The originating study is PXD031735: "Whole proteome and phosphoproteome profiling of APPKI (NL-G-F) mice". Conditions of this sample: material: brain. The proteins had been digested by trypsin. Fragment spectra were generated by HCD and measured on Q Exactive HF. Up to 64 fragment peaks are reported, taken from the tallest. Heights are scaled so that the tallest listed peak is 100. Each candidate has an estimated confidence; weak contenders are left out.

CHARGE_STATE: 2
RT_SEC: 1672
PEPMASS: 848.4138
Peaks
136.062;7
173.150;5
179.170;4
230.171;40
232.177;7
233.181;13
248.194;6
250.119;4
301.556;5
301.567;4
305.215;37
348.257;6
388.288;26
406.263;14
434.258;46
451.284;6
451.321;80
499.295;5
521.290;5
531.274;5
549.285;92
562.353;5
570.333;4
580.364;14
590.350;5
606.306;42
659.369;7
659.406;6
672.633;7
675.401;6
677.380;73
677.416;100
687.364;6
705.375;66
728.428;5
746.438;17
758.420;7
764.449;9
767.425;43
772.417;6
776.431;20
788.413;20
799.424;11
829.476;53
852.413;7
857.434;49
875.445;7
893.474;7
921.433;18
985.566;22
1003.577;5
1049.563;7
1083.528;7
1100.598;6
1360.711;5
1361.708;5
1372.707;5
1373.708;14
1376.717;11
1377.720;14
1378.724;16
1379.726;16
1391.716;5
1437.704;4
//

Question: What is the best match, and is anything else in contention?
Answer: (+304.21)-EDGVM(+15.99)S(+79.97)PEK(+304.21)
Confidence: high
Alternative assignments: none in contention

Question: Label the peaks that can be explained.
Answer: 305.215: intact tag | 406.263: a1+ | 434.258: b1+ | 451.321: y1+ | 521.290: a2+ | 531.274: b2-H2O+ | 549.285: b2+ | 562.353: y2-H2O+ | 580.364: y2+ | 606.306: b3+ | 659.406: y3-H2O+ | 677.380: a4+ | 677.416: y3+ | 687.364: b4-H2O+ | 705.375: b4+ | 746.438: y4-H3PO4+ | 788.413: b5-CH4SO+ | 799.424: p-H3PO4++ | 852.413: b5+ | 893.474: y5-H3PO4+ | 921.433: b6-H3PO4+ | 1049.563: y7-H3PO4+